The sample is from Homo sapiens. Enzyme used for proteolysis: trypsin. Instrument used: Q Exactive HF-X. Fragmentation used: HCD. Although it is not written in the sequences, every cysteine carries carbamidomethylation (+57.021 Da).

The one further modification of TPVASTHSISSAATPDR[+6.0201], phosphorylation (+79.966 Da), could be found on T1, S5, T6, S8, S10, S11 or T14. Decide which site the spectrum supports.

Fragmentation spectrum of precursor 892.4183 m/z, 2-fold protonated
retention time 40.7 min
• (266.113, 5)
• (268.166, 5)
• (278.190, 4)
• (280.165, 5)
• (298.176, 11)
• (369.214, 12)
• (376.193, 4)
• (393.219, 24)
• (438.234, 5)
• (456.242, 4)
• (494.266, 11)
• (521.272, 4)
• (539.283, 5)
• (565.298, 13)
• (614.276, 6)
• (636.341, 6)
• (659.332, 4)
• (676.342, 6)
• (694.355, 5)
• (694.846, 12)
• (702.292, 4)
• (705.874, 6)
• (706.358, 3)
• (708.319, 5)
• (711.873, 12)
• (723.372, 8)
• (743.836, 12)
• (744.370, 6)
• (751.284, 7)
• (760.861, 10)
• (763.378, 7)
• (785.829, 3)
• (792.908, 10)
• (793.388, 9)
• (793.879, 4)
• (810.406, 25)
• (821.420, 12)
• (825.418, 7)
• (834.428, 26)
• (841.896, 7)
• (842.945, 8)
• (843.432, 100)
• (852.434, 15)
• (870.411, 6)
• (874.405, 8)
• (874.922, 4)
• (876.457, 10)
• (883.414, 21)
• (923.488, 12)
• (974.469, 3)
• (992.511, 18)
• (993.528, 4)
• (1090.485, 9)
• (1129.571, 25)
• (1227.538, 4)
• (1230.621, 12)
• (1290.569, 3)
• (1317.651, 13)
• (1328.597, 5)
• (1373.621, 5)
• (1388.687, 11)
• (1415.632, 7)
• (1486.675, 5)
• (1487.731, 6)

The site is S8: TPVASTHS[+79.9663]ISSAATPDR[+6.0201]. The modification must be on S8, not on T6, to fit y11(2+) at 614.276, b7 at 694.355 and y10 at 1090.485. Take y8 at 810.406 and y9 at 923.488: this evidence fits S8 and not S10. The observation of y11(2+) at 614.276, b7 at 694.355 and y10 at 1090.485 is consistent with S8 and inconsistent with S5.

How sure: near certain, 99%
Fragment ions: internal PVA (268.17), b3-18 (280.17), b3 (298.18), b4 (369.21), y3-17 (376.19), y3 (393.22), b5-18 (438.23), b5 (456.24), y4 (494.27), b6-18 (539.28), y5 (565.30), y11(2+) (614.28), y6 (636.34), y13-98(2+) (659.33), b7-18 (676.34), b7 (694.36), y14-98(2+) (694.85), y13(2+) (708.32), y7 (723.37), y14(2+) (743.84), b8-98 (763.38), y16-98(2+) (792.91), y8-17 (793.39), y8 (810.41), y16(2+) (841.90), precursor-98(2+) (843.43), b9-98 (876.46), precursor-18(2+) (883.41), y9 (923.49), y10-98 (992.51), y10 (1090.49), y11-98 (1129.57), y11 (1227.54), y12-98 (1230.62), b13 (1290.57), y13-98 (1317.65), y12 (1328.60), b14-18 (1373.62), y14-98 (1388.69), y13 (1415.63), y14 (1486.68)